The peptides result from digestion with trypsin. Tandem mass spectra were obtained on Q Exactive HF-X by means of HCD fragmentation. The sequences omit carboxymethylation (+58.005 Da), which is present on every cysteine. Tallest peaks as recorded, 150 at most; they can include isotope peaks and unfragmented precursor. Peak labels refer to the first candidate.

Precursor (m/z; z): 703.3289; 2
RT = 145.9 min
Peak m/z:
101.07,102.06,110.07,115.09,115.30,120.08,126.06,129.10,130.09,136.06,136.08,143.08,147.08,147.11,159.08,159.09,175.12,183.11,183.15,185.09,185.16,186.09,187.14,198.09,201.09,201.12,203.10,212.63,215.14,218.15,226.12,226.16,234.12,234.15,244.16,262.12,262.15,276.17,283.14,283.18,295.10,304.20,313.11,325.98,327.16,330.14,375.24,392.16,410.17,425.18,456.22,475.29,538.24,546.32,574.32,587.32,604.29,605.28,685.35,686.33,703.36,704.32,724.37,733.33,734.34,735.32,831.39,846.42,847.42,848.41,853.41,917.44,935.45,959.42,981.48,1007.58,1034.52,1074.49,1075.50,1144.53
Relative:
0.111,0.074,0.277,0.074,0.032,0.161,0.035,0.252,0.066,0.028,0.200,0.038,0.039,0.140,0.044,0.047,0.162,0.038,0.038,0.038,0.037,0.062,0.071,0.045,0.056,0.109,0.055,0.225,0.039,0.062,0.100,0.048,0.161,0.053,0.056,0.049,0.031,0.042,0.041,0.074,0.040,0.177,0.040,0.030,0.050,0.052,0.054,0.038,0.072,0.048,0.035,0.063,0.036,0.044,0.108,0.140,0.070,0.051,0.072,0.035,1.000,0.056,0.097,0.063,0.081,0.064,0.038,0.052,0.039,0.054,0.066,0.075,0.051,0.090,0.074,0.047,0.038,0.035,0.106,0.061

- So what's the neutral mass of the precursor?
  1404.643 Da, from (m/z − 1.00728) × 2.

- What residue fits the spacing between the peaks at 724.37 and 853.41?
  Gap: 129.04 | Match: glutamate (E) | Residue mass: 129.04

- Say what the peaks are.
  y1 +R (175.12), y2 +S (262.15), y3 +L (375.24), y5 +PD (587.32), y6 +H (724.37), y7 +E (853.41), y8 +Q (981.48), y9 +Y (1144.53), b2 +NF (262.12), b3 +Y (425.18), b6^2+ +QEH (410.17), a2 (234.12), imm Q (101.07), imm E (102.06), imm H (110.07), imm F (120.08), imm Y (136.08)

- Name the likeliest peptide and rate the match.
  NFYQEHPDLSR
Posterior probability: 99%
Competing matches: none found
Apparently also in the isolation window: QGGSPMIEGVDDAK, charge 2, m/z 702.33; its peaks: y1 (147.11), b2 (186.09), y2 (218.15), b4 (330.14), y6 (604.29), y7 (733.33), y8 (846.42)